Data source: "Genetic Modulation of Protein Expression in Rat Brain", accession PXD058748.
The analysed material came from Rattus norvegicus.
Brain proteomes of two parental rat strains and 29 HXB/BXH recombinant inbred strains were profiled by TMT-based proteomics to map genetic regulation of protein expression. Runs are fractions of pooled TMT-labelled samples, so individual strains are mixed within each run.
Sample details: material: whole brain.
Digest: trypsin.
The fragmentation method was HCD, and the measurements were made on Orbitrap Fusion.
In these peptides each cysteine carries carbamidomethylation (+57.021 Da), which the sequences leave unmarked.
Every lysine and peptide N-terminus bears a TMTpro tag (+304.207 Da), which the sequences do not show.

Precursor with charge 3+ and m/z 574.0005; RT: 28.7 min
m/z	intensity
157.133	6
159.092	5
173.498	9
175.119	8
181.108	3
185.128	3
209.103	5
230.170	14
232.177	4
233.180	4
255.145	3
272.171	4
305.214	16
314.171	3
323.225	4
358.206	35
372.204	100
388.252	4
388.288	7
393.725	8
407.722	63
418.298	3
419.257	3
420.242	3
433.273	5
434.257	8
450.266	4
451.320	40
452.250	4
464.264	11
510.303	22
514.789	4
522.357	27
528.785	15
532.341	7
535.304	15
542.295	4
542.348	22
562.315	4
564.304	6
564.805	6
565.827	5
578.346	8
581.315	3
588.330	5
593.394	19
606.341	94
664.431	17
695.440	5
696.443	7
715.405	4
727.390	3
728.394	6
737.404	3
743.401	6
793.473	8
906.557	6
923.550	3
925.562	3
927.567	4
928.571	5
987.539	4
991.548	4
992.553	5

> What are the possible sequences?
ETAHALEAAAK [99%]

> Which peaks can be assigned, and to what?
ion	m/z
int AL-CO	157.13
int AH-CO	181.11
int AL	185.13
int AH	209.10
intact tag	305.21
int ALE	314.17
b4²⁺	372.20
b5²⁺	407.72
b1	434.26
y1	451.32
b6²⁺	464.26
y2	522.36
b7²⁺	528.79
b2	535.30
b8²⁺	564.30
b8²⁺ 13C	564.81
a3	578.35
b3-H2O	588.33
y3	593.39
b3	606.34
y4	664.43
a4	715.41
b4	743.40
y5	793.47
y6	906.56

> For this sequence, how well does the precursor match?
Against the calculated m/z of 574.0010, the error is -0.9 ppm.

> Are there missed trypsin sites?
The peptide contains none.

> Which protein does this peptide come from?
Coiled-coil domain-containing protein 141 (Ccdc141, D3ZEY0), residues 510 to 520; number of other genes with the same peptide: 1.

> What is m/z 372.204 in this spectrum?
m/z 372.204, ion b4²⁺, the first 4 residues (ETAH), charge 2+.